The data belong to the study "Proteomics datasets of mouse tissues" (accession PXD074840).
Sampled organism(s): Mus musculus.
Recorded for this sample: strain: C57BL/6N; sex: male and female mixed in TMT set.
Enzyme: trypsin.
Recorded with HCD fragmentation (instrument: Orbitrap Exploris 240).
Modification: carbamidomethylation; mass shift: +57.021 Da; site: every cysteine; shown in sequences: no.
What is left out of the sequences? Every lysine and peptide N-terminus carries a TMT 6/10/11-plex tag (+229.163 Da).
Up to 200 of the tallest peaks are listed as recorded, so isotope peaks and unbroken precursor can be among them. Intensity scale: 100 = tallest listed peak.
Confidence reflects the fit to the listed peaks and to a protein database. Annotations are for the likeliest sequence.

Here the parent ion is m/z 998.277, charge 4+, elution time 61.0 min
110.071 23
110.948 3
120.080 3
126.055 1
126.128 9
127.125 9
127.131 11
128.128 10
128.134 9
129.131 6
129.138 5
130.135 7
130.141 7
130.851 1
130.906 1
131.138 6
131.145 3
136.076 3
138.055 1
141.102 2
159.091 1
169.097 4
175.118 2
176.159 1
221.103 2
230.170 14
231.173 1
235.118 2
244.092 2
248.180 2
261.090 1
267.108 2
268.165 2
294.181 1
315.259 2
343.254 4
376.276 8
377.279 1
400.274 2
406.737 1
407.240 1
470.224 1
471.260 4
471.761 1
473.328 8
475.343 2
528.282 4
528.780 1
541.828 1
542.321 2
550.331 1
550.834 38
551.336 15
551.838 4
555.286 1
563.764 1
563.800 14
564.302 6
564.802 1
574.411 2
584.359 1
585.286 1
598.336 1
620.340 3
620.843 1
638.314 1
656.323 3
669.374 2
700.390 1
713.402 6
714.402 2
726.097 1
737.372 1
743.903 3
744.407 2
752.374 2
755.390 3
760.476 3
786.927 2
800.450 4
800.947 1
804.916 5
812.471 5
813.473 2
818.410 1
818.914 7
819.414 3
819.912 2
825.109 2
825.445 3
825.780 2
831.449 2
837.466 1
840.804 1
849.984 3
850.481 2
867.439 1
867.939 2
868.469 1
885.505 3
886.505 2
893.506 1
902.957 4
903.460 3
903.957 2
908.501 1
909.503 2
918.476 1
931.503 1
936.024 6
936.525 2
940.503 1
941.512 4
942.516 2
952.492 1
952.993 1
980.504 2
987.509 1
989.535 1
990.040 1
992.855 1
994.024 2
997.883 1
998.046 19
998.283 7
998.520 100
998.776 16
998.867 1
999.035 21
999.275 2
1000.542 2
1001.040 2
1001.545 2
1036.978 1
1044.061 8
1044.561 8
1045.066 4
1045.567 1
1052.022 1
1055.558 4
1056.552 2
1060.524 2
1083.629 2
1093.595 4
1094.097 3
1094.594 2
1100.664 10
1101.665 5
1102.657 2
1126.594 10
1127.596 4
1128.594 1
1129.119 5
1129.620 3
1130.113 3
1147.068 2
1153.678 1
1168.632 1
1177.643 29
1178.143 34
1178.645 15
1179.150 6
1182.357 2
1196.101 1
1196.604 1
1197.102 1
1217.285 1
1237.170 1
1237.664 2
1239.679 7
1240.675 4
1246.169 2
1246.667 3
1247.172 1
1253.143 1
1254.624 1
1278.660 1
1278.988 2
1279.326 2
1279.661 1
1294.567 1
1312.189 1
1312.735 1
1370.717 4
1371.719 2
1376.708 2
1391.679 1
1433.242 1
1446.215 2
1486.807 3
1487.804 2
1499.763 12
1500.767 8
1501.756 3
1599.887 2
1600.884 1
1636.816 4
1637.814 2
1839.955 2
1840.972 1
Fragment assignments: y1 = 376.276 | y2 = 475.343 | y3 = 574.411 | y5 = 760.476 | y8 = 1100.664 | y8²⁺ = 550.834 | y10 = 1312.735 | y11²⁺ = 700.390 | y12 = 1486.807 | y12²⁺ = 743.903 | y13 = 1599.887 | y13²⁺ = 800.450 | y14²⁺ = 849.984 | y15²⁺ = 885.505 | y16²⁺ = 936.024 | y17²⁺ = 1000.542 | y18²⁺ = 1044.061 | y19²⁺ = 1093.595 | y20²⁺ = 1129.119 | y21²⁺ = 1177.643 | y22²⁺ = 1246.169 | b1 = 343.254 | b2 = 400.274 | b4 = 584.359 | b5 = 713.402 | b6 = 812.471 | b7 = 941.512 | b8 = 1055.558 | b9 = 1126.594 | b10 = 1239.679 | b11 = 1370.717 | b12 = 1499.763 | b13 = 1636.816 | b13²⁺ = 818.914 | b14²⁺ = 867.439 | b15²⁺ = 902.957 | b16²⁺ = 952.492 | b18²⁺ = 1060.524 | b21²⁺ = 1196.101 | y8-NH3 = 1083.629 | y8-H2O²⁺ = 541.828 | y8-NH3²⁺ = 542.321 | y21-H2O²⁺ = 1168.632 | y22-H2O²⁺ = 1237.170 | b18-NH3²⁺ = 1052.022 | a1 = 315.259 | p-NH3⁴⁺ = 994.024 | p⁴⁺ = 998.283 | PA-CO internal = 141.102 | PA internal = 169.097 | HP internal = 235.118 | EN internal = 244.092 | ME internal = 261.090 | EH internal = 267.108 | PAV internal = 268.165 | PAVSET internal = 585.286 | immonium H = 110.071 | cleaved tag = 230.170 | tag reporter = 126.128 | tag reporter = 127.125 | tag reporter = 127.131 | tag reporter = 128.128 | tag reporter = 128.134 | tag reporter = 129.131 | tag reporter = 129.138 | tag reporter = 130.135 | tag reporter = 130.141 | tag reporter = 131.138 | tag reporter = 131.145 | cleaved tag isotope = 231.173 | y1 isotope = 377.279 | y8²⁺ isotope = 551.336 | y8²⁺ 2nd isotope = 551.838 | b5 isotope = 714.402 | y12²⁺ isotope = 744.407 | y13²⁺ isotope = 800.947 | b6 isotope = 813.473 | b13²⁺ isotope = 819.414 | b13²⁺ 2nd isotope = 819.912 | y14²⁺ isotope = 850.481 | b14²⁺ isotope = 867.939 | b15²⁺ isotope = 903.460 | b15²⁺ 2nd isotope = 903.957 | y16²⁺ isotope = 936.525 | b7 isotope = 942.516 | b16²⁺ isotope = 952.993 | y17²⁺ isotope = 1001.040 | y17²⁺ 2nd isotope = 1001.545 | y18²⁺ isotope = 1044.561 | y18²⁺ 2nd isotope = 1045.066 | y18²⁺ 3rd isotope = 1045.567 | b8 isotope = 1056.552 | y19²⁺ isotope = 1094.097 | y19²⁺ 2nd isotope = 1094.594 | y8 isotope = 1101.665 | b9 isotope = 1127.596 | b9 2nd isotope = 1128.594 | y20²⁺ isotope = 1129.620 | y20²⁺ 2nd isotope = 1130.113 | y21²⁺ isotope = 1178.143 | y21²⁺ 2nd isotope = 1178.645 | y21²⁺ 3rd isotope = 1179.150 | b21²⁺ isotope = 1196.604 | b21²⁺ 2nd isotope = 1197.102 | y22-H2O²⁺ isotope = 1237.664 | b10 isotope = 1240.675 | y22²⁺ isotope = 1246.667 | y22²⁺ 2nd isotope = 1247.172 | b11 isotope = 1371.719 | y12 isotope = 1487.804 | b12 isotope = 1500.767 | y13 isotope = 1600.884 | b13 isotope = 1637.814
Ranking:
1. IGPSEVENALMEHPAVSETAVISSPDPSRGEVVK: 0.99
Chemical formula: C167[13C]8H287N43[15N]2O58S; Theoretical neutral mass: 3989.0821 Da; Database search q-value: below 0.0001; From protein: Acyl-coenzyme A synthetase ACSM2, mitochondrial (Acsm2, Q8K0L3); Position in protein: 474-507; Order not fixed by the main ion series: P3-S4, P25-D26, P27-R29, G30-E31